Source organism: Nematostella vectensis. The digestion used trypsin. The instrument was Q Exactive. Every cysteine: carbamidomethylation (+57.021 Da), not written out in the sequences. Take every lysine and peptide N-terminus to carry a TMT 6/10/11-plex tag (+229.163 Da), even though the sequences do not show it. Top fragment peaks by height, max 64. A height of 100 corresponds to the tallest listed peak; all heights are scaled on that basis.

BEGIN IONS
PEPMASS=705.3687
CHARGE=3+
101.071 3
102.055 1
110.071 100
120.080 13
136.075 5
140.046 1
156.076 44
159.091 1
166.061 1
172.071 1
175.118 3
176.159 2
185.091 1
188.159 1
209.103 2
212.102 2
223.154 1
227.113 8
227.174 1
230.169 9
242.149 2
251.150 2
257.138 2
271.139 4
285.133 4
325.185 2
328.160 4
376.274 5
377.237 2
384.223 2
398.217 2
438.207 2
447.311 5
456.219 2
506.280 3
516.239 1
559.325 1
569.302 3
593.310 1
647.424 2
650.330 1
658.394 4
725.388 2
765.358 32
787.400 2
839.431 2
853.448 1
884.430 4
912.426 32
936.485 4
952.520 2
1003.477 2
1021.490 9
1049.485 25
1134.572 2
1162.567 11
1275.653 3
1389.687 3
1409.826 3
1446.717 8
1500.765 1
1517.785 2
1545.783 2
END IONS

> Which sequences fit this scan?
- FESGDFHLINGVLQTAH (prob. 0.99)

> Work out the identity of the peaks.
101.071 -> imm Q, 102.055 -> imm E, 110.071 -> imm H, 120.080 -> imm F, 156.076 -> y1, 172.071 -> internal-NG, 209.103 -> y2-H2O, 223.154 -> internal-HL-CO, 227.113 -> y2, 227.174 -> internal-LI, 230.169 -> cleaved tag, 242.149 -> internal-LQ, 251.150 -> internal-HL, 257.138 -> internal-FH-CO, 271.139 -> internal-NGV, 285.133 -> internal-FH, 328.160 -> y3, 377.237 -> b1, 384.223 -> internal-INGV, 398.217 -> internal-FHL, 438.207 -> y4-H2O, 456.219 -> y4, 506.280 -> b2, 516.239 -> b7-H2O^2, 569.302 -> y5, 593.310 -> b3, 650.330 -> b4, 725.388 -> y7, 765.358 -> b5, 839.431 -> y8, 884.430 -> a6, 912.426 -> b6, 952.520 -> y9, 1021.490 -> a7, 1049.485 -> b7, 1134.572 -> a8, 1162.567 -> b8, 1275.653 -> b9, 1389.687 -> b10, 1446.717 -> b11, 1517.785 -> a12, 1545.783 -> b12

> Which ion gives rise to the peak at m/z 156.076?
Identity of m/z 156.076: y1 - the last residue (H), charge 1+.

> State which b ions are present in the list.
b1, b2, b3, b4, b5, b6, b7, b8, b9, b10, b11 and b12.